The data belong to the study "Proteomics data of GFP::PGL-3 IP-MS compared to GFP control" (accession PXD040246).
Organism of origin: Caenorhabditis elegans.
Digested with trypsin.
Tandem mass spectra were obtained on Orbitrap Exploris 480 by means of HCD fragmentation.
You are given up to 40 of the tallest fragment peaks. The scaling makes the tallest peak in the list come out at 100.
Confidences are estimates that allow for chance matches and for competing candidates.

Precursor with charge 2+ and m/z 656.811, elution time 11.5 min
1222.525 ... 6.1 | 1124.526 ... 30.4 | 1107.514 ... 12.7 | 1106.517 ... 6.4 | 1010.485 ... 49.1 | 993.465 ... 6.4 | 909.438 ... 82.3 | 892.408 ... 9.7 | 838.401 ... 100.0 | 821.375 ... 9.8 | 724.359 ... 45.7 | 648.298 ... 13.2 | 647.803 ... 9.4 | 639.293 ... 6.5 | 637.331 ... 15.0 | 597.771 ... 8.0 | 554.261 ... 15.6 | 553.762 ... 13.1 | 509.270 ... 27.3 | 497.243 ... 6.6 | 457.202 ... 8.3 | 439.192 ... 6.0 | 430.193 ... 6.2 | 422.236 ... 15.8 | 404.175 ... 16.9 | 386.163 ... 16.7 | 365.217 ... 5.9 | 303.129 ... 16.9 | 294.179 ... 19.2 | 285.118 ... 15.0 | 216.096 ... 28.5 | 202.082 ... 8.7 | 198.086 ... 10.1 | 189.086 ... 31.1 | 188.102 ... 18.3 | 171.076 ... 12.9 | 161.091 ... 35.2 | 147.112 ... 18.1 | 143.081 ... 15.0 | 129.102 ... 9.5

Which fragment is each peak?
147.11 (y1 +K) | 294.18 (y2 +F) | 365.22 (y3 +A) | 422.24 (y4 +G) | 509.27 (y5 +S) | 637.33 (y6 +Q) | 724.36 (y7 +S) | 838.40 (y8 +N) | 909.44 (y9 +A) | 1010.49 (y10 +T) | 1124.53 (y11 +N) | 189.09 (b2 +TS) | 303.13 (b3 +N) | 404.18 (b4 +T) | 129.10 (y1-H2O) | 821.38 (y8-NH3) | 892.41 (y9-NH3) | 993.47 (y10-NH3) | 1106.52 (y11-H2O) | 553.76 (y11-H2O(2+)) | 597.77 (y12-NH3(2+)) | 171.08 (b2-H2O) | 285.12 (b3-H2O) | 386.16 (b4-H2O) | 457.20 (b5-H2O) | 161.09 (a2) | 647.80 (prec-H2O(2+)) | 648.30 (prec-NH3(2+)) | 188.10 (int(NT-CO)) | 198.09 (int(NT-H2O)) | 202.08 (int(SN)) | 216.10 (int(NT)) | 554.26 (y11-H2O(2+)+i)

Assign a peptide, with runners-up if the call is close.
1. TSNTANSQSGAFK (prob. 0.99)

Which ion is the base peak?
It is y8 at m/z 838.401: the last 8 residues (NSQSGAFK), charge 1+.

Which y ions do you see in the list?
y1, y2, y3, y4, y5, y6, y7, y8, y9, y10 and y11.

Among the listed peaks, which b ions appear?
b2, b3 and b4.